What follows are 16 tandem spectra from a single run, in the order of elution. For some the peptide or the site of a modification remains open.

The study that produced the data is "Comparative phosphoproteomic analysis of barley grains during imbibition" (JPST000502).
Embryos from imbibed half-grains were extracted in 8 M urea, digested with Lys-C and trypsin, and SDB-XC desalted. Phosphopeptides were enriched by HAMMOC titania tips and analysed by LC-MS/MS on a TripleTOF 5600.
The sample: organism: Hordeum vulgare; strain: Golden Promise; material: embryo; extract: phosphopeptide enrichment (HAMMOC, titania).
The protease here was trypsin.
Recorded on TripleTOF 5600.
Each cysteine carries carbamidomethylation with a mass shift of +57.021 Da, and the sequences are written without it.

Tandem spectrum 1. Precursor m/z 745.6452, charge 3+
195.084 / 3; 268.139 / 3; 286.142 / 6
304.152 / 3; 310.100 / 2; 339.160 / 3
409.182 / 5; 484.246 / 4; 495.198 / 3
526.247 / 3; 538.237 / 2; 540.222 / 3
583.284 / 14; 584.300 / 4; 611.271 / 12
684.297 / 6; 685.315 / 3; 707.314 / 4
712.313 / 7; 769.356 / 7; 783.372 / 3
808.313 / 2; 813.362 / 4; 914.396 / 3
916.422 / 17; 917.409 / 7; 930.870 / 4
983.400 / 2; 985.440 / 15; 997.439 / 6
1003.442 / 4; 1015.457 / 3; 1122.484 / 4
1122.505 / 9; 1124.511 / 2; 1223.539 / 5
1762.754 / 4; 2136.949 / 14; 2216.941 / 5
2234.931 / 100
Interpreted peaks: 583.284 [y5]; 712.313 [y6]; 769.356 [y7]; 916.422 [y8]; 930.870 [y16^2]; 304.152 [b3]; 684.297 [b7]; 783.372 [b8]; 914.396 [b9]; 1015.457 [b10]; 985.440 [y9-H3PO4]; 1122.505 [y10-H3PO4]; 1223.539 [y11-H3PO4]; 813.362 [y15-H3PO4^2]; 1762.754 [y16-H3PO4]; 917.409 [y17-H3PO4^2]; 286.142 [b3-H2O]; 997.439 [b10-H2O]; 611.271 [b12-H3PO4^2]; 2234.931 [p]; 409.182 [HGDV internal]
Call: TTTAHGDVMTHS(ph)FGEGYSTR 95%
Mods: phosphorylation on S12
Neutral mass: 2233.914 Da

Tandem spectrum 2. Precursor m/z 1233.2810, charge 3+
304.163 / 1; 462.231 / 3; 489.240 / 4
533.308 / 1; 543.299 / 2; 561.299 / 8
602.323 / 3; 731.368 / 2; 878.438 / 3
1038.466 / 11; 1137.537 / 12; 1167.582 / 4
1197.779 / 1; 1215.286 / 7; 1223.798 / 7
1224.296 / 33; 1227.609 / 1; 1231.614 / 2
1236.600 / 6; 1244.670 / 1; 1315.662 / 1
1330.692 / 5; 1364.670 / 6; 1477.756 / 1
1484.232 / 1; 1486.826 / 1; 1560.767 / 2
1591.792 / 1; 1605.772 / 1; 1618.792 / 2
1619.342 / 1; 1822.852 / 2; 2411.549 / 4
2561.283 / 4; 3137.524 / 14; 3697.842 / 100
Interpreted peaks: 304.163 [y2]; 489.240 [y4]; 602.323 [y5]; 731.368 [y6]; 878.438 [y7]; 1038.466 [y8]; 1137.537 [y9]; 1236.600 [y10]; 1364.670 [y11]; 1477.756 [y12]; 1591.792 [y13]; 1822.852 [y16]; 3137.524 [y29]; 1618.792 [y30^2]; 462.231 [b5]; 561.299 [b6]; 1244.670 [b13]; 1486.826 [b15]; 1167.582 [b24^2]; 1231.614 [b25^2]; 2561.283 [b26]; 1330.692 [b27^2]; 1484.232 [b29^2]; 1560.767 [y29-NH3^2]; 543.299 [b6-H2O]; 533.308 [a6]; 1227.609 [p-NH3^3]
Call: GSAFVVPPGHPVVEISSSQGSSNLQVVCFEINAER 90%
Mods: only the fixed ones
Neutral mass: 3696.821 Da

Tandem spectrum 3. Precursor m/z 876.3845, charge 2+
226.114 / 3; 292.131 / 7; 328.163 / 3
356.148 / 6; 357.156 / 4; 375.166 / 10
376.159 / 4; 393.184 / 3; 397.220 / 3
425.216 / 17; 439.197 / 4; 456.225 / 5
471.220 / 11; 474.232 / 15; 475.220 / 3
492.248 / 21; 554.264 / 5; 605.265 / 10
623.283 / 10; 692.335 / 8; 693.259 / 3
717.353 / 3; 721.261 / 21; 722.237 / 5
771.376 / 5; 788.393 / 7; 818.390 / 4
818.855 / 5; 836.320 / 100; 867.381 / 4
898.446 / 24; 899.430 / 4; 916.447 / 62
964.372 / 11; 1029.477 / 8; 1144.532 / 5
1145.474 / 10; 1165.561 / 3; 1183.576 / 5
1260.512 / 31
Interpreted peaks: 471.220 [y5]; 836.320 [y8]; 964.372 [y9]; 1260.512 [y12]; 292.131 [b2]; 393.184 [b3]; 492.248 [b4]; 717.353 [b6]; 788.393 [b7]; 916.447 [b8]; 554.264 [y6-H3PO4]; 721.261 [y7-H2O]; 722.237 [y7-NH3]; 1145.474 [y11-H2O]; 375.166 [b3-H2O]; 474.232 [b4-H2O]; 475.220 [b4-NH3]; 771.376 [b7-NH3]; 898.446 [b8-H2O]; 899.430 [b8-NH3]; 1183.576 [b11-H3PO4]; 867.381 [p-H2O^2]; 328.163 [QAQ internal]; 425.216 [PQAQ internal]
Call: QYTVPQAQPST(ph)PSGNP 85%; QYTVPQAQPS(ph)TPSGNP 10%
Same sequence; the site is what is uncertain.
Mods: phosphorylation on T11
Neutral mass: 1750.754 Da

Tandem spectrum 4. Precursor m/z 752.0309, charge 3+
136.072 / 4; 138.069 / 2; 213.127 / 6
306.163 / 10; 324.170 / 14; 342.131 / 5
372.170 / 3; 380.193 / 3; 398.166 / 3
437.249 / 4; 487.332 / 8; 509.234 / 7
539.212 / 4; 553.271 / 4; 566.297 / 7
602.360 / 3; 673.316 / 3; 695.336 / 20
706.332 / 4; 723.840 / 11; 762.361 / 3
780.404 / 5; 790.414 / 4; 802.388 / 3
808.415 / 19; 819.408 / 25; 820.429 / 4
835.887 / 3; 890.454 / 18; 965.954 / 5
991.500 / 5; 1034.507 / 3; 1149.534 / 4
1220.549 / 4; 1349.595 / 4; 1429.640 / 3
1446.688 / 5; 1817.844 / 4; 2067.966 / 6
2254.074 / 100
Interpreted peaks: 487.332 [y4]; 602.360 [y5]; 819.408 [y7]; 890.454 [y8]; 991.500 [y9]; 553.271 [y10^2]; 1220.549 [y11]; 1349.595 [y12]; 1446.688 [y13]; 723.840 [y13^2]; 1817.844 [y16]; 965.954 [y17^2]; 2067.966 [y18]; 324.170 [b3]; 437.249 [b4]; 566.297 [b5]; 695.336 [b6]; 808.415 [b7]; 1034.507 [b9]; 1149.534 [b10]; 802.388 [y7-NH3]; 1429.640 [y13-NH3]; 835.887 [y15-H2O^2]; 790.414 [b7-H2O]; 2254.074 [p]; 342.131 [PED internal]; 380.193 [HIE internal]; 509.234 [HIEE internal]
Call: SVHIEEIPEDNTAGCDAIRK 99%
Mods: only the fixed ones
Neutral mass: 2253.071 Da

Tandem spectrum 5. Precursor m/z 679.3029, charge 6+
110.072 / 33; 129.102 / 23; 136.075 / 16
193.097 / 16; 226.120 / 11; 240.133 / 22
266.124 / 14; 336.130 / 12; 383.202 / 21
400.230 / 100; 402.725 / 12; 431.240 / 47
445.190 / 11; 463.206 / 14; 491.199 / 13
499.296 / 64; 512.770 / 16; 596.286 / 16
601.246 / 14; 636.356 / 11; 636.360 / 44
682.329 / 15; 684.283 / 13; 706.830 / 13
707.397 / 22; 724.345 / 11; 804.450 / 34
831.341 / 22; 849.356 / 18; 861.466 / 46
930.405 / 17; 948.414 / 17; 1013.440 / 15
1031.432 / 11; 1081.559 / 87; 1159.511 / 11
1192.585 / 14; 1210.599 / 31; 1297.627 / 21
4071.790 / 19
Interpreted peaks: 400.230 [y3]; 499.296 [y4]; 636.356 [y5]; 707.397 [y6]; 804.450 [y7]; 402.725 [y7^2]; 861.466 [y8]; 431.240 [y8^2]; 512.770 [y9^2]; 1081.559 [y10]; 1210.599 [y11]; 1297.627 [y12]; 706.830 [y13^2]; 491.199 [b4]; 849.356 [b7]; 948.414 [b8]; 383.202 [y3-NH3]; 1192.585 [y11-H2O]; 336.130 [b3-H2O]; 601.246 [b5-H2O]; 831.341 [b7-H2O]; 930.405 [b8-H2O]; 1159.511 [b10-H2O]; 463.206 [a4]; 226.120 [PQ internal]; 266.124 [HQ internal]; 596.286 [PVFDH internal]; 724.345 [PVFDHQ internal]; 110.072 [imm. H]; 136.075 [imm. Y]
Call: ESHHQTEVTQKPVFDHQDS(ph)FSNDSEGYGPAHVPQR 35%; ESHHQTEVT(ph)QKPVFDHQDSFSNDSEGYGPAHVPQR 25%; ESHHQTEVTQKPVFDHQDSFS(ph)NDSEGYGPAHVPQR 25%
Same sequence; the site is what is uncertain.
Neutral mass: 4069.774 Da

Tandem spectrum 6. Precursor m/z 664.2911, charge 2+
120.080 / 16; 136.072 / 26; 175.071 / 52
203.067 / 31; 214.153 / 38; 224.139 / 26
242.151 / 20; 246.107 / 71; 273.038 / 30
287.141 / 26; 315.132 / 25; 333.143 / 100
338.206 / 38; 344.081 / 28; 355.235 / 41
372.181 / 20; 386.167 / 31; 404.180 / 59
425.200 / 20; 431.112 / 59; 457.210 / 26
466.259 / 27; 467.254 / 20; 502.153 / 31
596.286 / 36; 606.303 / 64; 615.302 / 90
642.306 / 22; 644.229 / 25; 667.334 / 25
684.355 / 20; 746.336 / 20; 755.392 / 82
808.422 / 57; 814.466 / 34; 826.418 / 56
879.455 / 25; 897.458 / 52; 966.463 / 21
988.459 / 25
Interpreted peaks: 344.081 [y3]; 431.112 [y4]; 502.153 [y5]; 644.229 [y7]; 242.151 [b2]; 355.235 [b3]; 684.355 [b6]; 755.392 [b7]; 826.418 [b8]; 897.458 [b9]; 175.071 [y2-H3PO4]; 246.107 [y3-H3PO4]; 333.143 [y4-H3PO4]; 404.180 [y5-H3PO4]; 746.336 [y9-H3PO4]; 988.459 [y11-H3PO4]; 224.139 [b2-H2O]; 338.206 [b3-NH3]; 466.259 [b4-H2O]; 467.254 [b4-NH3]; 596.286 [b5-NH3]; 667.334 [b6-NH3]; 808.422 [b8-H2O]; 879.455 [b9-H2O]; 214.153 [a2]; 615.302 [p-H3PO4^2]
Call: QLLEEAAAASASS(ph) 45%; QLLEEAAAASAS(ph)S 45%; QLLEEAAAAS(ph)ASS 5%
Same sequence; the site is what is uncertain.
Neutral mass: 1326.568 Da

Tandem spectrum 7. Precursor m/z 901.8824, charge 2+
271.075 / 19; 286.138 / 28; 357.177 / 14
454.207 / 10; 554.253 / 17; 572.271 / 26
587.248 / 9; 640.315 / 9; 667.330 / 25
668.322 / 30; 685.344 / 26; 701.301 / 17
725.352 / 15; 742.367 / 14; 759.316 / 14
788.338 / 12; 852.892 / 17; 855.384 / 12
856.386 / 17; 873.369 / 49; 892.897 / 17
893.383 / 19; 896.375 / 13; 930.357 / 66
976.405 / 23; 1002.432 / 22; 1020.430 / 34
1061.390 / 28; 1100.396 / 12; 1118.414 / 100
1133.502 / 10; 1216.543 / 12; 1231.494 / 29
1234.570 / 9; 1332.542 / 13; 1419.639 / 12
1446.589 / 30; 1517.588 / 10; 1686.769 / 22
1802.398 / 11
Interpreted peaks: 587.248 [y5]; 930.357 [y9]; 1061.390 [y10]; 1118.414 [y11]; 1231.494 [y12]; 1332.542 [y13]; 1446.589 [y14]; 759.316 [y15^2]; 286.138 [b3]; 357.177 [b4]; 572.271 [b6]; 685.344 [b7]; 742.367 [b8]; 1216.543 [b13]; 1020.430 [y11-H3PO4]; 1100.396 [y11-H2O]; 1234.570 [y13-H3PO4]; 1419.639 [y15-H3PO4]; 554.253 [b6-H2O]; 667.330 [b7-H2O]; 668.322 [b7-NH3]; 725.352 [b8-NH3]; 856.386 [b9-NH3]; 852.892 [p-H3PO4^2]; 892.897 [p-H2O^2]; 893.383 [p-NH3^2]
Call: DAVANTLGMGGDNT(ph)STAK 40%; DAVANTLGMGGDNTS(ph)ATK 20%; DAVANTLGMGGDNTSAT(ph)K 15%; DAVANTLGMGGDNT(ph)SATK 15%
Neutral mass: 1801.750 Da

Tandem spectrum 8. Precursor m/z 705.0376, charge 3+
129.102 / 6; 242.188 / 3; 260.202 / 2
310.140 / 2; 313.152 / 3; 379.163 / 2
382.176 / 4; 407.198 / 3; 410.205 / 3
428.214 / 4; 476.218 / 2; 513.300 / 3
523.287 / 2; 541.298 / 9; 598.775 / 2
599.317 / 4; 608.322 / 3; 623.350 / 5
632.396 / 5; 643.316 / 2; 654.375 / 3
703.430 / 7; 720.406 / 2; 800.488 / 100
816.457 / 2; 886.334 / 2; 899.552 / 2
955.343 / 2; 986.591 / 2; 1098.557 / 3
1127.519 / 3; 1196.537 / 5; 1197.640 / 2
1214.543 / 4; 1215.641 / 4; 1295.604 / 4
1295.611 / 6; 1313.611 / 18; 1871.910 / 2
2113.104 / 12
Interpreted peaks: 260.202 [y2]; 632.396 [y6]; 703.430 [y7]; 800.488 [y8]; 899.552 [y9]; 986.591 [y10]; 1871.910 [y18]; 242.188 [b2]; 1127.519 [b10]; 1214.543 [b11]; 1313.611 [b12]; 129.102 [y1-H2O]; 623.350 [b6-H3PO4]; 720.406 [b7-H3PO4]; 1196.537 [b11-H2O]; 598.775 [b11-H2O^2]; 1215.641 [b12-H3PO4]; 1295.604 [b12-H2O]; 608.322 [b12-H3PO4^2]; 310.140 [PPD internal]; 313.152 [PSQ internal]; 428.214 [PASTA internal]; 541.298 [PASTAL internal]
Call: KLPSQS(ph)PPPDSVPASTALIK 80%; KLPS(ph)QSPPPDSVPASTALIK 10%
Same sequence; the site is what is uncertain.
Neutral mass: 2112.091 Da

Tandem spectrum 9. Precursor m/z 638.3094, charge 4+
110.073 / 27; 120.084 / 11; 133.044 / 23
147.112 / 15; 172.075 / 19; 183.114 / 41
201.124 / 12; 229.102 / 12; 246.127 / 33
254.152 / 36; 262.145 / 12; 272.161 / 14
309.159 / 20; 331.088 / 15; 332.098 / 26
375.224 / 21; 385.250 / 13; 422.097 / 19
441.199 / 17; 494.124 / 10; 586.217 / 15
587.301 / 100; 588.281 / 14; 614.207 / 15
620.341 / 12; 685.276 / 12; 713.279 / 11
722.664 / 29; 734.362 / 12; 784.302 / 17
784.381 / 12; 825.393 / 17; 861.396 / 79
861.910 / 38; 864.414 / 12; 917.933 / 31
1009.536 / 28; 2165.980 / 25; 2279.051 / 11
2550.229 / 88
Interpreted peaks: 147.112 [y1]; 375.224 [y3]; 587.301 [y5]; 1009.536 [y9]; 861.396 [y15^2]; 917.933 [y16^2]; 2165.980 [y19]; 722.664 [y19^3]; 2279.051 [y20]; 588.281 [y21^4]; 201.124 [b2]; 272.161 [b3]; 385.250 [b4]; 183.114 [b2-H2O]; 254.152 [b3-H2O]; 441.199 [PDLD internal]; 110.073 [imm. H]; 133.044 [imm. C(cam)]
Call: LSALGNCISCNDHVALTHPDLDK 90%
Mods: only the fixed ones
Neutral mass: 2549.208 Da

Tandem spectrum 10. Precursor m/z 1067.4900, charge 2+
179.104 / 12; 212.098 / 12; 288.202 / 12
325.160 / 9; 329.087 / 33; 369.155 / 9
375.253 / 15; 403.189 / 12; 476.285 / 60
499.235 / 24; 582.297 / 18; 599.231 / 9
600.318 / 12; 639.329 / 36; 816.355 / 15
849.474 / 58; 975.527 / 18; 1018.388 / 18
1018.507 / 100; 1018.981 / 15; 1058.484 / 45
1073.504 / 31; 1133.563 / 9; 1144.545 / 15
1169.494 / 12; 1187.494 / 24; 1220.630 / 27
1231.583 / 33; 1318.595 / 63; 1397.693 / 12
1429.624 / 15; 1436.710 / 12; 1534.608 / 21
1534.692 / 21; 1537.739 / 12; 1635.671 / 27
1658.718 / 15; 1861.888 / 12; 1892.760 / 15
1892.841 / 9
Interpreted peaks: 288.202 [y2]; 476.285 [y4]; 849.474 [y7]; 1073.504 [y9]; 1144.545 [y10]; 1231.583 [y11]; 1318.595 [y12]; 1534.692 [y14]; 1892.841 [y18]; 1658.718 [b16]; 975.527 [y9-H3PO4]; 1220.630 [y12-H3PO4]; 1429.624 [y13-H2O]; 1436.710 [y14-H3PO4]; 1537.739 [y15-H3PO4]; 582.297 [b6-H2O]; 1187.494 [b13-H3PO4]; 1861.888 [b19-H3PO4]; 1018.507 [p-H3PO4^2]; 1058.484 [p-H2O^2]
Call: LQEGATSESSAGS(ph)PLYTSLR 99%
Mods: phosphorylation on S13
Neutral mass: 2132.965 Da

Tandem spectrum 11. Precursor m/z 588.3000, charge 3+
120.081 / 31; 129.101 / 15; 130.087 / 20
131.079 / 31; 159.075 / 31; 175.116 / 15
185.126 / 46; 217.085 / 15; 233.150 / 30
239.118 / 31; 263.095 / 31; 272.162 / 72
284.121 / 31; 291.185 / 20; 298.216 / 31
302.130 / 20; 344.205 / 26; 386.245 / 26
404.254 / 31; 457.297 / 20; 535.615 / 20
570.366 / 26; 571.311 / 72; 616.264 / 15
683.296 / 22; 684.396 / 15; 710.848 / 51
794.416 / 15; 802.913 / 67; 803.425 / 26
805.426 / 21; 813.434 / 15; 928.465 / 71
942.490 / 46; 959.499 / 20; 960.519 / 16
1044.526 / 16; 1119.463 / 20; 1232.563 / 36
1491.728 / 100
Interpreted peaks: 805.426 [y7]; 942.490 [y8]; 710.848 [y12^2]; 1491.728 [y13]; 802.913 [y14^2]; 159.075 [b2]; 272.162 [b3]; 129.101 [y1-H2O]; 130.087 [y1-NH3]; 120.081 [imm. F]
Call: SAIAETFTHTDSELLK 90%
Mods: none
Neutral mass: 1761.878 Da

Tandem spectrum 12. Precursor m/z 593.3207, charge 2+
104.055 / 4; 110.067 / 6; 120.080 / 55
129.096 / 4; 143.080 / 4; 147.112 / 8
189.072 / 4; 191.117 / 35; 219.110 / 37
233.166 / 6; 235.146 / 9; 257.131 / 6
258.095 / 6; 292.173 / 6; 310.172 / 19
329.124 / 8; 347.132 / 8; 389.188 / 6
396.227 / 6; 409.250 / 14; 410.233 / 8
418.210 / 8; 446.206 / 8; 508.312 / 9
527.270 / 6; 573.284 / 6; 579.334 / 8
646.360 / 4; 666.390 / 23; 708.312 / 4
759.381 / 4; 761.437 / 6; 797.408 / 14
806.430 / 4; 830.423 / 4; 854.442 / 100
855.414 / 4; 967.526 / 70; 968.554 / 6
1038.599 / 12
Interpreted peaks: 147.112 [y1]; 310.172 [y2]; 409.250 [y3]; 508.312 [y4]; 666.390 [y6]; 797.408 [y7]; 854.442 [y8]; 967.526 [y9]; 219.110 [b2]; 759.381 [b8-H2O]; 191.117 [a2]; 104.055 [imm. M]; 120.080 [imm. F]
Call: FALGMSAVVYK 99%
Mods: none
Neutral mass: 1184.627 Da

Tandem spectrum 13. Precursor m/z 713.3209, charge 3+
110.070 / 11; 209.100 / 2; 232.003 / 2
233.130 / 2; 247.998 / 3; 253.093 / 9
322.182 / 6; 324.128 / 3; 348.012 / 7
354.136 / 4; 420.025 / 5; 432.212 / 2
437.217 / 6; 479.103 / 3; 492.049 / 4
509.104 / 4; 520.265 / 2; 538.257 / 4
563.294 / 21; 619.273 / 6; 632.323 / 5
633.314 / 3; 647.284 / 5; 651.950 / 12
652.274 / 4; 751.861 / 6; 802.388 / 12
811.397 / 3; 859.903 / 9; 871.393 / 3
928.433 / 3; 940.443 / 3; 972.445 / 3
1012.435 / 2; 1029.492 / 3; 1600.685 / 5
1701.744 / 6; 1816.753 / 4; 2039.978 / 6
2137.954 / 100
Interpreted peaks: 563.294 [y4]; 1600.685 [y13]; 1701.744 [y14]; 1816.753 [y15]; 322.182 [b3]; 437.217 [b4]; 538.257 [b5]; 632.323 [y5-H3PO4]; 1029.492 [y9-H3PO4]; 751.861 [y13-H3PO4^2]; 802.388 [y14-H3PO4^2]; 859.903 [y15-H3PO4^2]; 928.433 [y16-H3PO4^2]; 324.128 [AHD internal]; 110.070 [imm. H]
Call: LAHDTPYGRPANDS(ph)PYQR 90%
Mods: phosphorylation on S14
Neutral mass: 2136.941 Da

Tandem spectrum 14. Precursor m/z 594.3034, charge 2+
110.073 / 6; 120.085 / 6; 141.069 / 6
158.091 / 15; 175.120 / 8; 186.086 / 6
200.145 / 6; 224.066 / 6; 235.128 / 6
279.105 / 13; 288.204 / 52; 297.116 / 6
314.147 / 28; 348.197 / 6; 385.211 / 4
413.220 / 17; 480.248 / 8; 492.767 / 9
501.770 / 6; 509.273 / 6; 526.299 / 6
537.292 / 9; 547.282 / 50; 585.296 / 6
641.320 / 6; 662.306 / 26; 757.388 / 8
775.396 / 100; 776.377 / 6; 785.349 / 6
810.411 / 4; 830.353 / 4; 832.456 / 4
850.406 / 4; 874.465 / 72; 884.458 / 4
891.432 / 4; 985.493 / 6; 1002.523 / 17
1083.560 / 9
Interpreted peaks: 175.120 [y1]; 288.204 [y2]; 547.282 [y5]; 662.306 [y6]; 775.396 [y7]; 874.465 [y8]; 1002.523 [y9]; 501.770 [y9^2]; 537.292 [y10^2]; 186.086 [b2]; 314.147 [b3]; 413.220 [b4]; 526.299 [b5]; 641.320 [b6]; 757.388 [y7-H2O]; 985.493 [y9-NH3]; 492.767 [y9-H2O^2]; 297.116 [b3-NH3]; 509.273 [b5-NH3]; 158.091 [a2]; 585.296 [p-H2O^2]; 385.211 [VLDG internal]
Call: NAQVLDGSDIR 99%
Mods: none
Neutral mass: 1186.592 Da

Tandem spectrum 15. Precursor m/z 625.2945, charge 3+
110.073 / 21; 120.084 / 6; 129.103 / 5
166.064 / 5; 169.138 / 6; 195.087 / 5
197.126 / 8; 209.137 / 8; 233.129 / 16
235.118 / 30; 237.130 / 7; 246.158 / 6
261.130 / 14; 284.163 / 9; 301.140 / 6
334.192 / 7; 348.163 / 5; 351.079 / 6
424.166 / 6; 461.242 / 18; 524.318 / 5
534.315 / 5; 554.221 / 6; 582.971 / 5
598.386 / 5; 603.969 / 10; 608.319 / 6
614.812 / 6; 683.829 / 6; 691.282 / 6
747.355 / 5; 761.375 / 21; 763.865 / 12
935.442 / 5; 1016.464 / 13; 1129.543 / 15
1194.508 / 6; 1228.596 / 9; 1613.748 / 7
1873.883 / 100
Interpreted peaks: 246.158 [y2]; 461.242 [y4]; 761.375 [y6]; 763.865 [y13^2]; 1613.748 [y14]; 261.130 [b2]; 348.163 [b3]; 1016.464 [y9-CH4SO]; 1129.543 [y10-CH4SO]; 284.163 [b3-CH4SO]; 233.129 [a2]; 603.969 [p-CH4SO^3]; 1873.883 [p]; 334.192 [PHV internal]; 110.073 [imm. H]
Call: M(ox)LSPHVLGM(ox)DHYNTAR 90%
Mods: oxidation on M1 and oxidation on M9
Neutral mass: 1872.862 Da

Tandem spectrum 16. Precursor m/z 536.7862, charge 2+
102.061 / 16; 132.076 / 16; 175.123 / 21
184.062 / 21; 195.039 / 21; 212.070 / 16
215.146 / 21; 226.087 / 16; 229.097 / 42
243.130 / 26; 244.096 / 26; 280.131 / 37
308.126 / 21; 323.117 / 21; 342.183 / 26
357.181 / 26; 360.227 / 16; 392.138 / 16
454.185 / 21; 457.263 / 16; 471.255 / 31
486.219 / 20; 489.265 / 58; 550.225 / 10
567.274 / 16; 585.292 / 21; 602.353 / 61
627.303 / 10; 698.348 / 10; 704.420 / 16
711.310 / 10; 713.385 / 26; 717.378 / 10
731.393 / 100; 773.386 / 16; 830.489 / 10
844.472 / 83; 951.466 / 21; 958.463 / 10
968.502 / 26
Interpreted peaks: 360.227 [y3]; 489.265 [y4]; 602.353 [y5]; 731.393 [y6]; 844.472 [y7]; 229.097 [b2]; 342.183 [b3]; 471.255 [y4-H2O]; 713.385 [y6-H2O]; 212.070 [b2-NH3]; 454.185 [b4-NH3]; 567.274 [b5-NH3]; 244.096 [EN internal]; 357.181 [NLE internal]; 486.219 [ELEN internal]
Call: NNLELENVK 99%
Mods: none
Neutral mass: 1071.558 Da